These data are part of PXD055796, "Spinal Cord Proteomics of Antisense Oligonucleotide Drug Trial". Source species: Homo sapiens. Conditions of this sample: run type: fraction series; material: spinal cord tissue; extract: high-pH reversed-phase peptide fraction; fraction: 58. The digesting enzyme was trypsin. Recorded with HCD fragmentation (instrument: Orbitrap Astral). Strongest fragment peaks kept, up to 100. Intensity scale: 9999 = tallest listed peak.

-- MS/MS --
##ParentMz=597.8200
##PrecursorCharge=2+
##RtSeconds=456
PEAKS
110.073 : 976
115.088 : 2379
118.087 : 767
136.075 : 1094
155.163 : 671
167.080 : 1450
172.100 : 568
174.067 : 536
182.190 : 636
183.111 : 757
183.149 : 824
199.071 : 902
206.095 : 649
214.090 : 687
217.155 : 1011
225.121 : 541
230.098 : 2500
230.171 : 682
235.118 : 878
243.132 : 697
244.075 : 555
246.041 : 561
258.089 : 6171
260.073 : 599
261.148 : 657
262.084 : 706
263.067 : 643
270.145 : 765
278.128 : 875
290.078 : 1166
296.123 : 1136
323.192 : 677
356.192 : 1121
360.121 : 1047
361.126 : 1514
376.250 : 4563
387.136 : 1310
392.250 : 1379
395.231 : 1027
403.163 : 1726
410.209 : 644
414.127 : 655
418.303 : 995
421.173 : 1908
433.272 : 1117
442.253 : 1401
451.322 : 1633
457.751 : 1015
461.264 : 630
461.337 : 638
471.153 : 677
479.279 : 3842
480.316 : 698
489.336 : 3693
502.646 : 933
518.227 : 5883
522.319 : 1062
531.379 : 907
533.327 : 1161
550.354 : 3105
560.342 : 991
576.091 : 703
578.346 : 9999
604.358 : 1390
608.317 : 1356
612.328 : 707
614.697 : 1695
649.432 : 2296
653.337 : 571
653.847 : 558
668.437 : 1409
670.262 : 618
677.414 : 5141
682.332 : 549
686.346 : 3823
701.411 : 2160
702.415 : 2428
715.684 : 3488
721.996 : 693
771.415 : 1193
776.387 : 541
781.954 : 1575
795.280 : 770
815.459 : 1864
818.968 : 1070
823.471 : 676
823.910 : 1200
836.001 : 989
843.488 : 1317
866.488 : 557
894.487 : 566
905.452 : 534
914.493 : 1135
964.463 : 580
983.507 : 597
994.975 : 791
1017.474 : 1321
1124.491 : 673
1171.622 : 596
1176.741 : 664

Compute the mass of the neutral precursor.
The expression (m/z − 1.00728) × 2 evaluates to 1193.625 Da.

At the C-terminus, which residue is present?
L/I, that is, leucine or isoleucine.

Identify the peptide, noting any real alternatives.
(tmtpro)-SSVVPC(cam)EL [98%]

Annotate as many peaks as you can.
243.132 y2-18; 261.148 y2; 392.250 b1; 403.163 y3-18; 421.173 y3; 461.264 b2-18; 479.279 b2; 518.227 y4; 550.354 a3; 560.342 b3-18; 578.346 b3; 677.414 b4

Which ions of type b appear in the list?
b1, b2, b3 and b4.

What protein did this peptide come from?
Proton-coupled zinc antiporter SLC30A1 (SLC30A1, Q9Y6M5), residues 428 to 435.

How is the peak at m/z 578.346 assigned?
m/z 578.346 corresponds to b3, i.e. the first 3 residues (SSV), charge 1+.

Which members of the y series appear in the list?
y2, y3 and y4.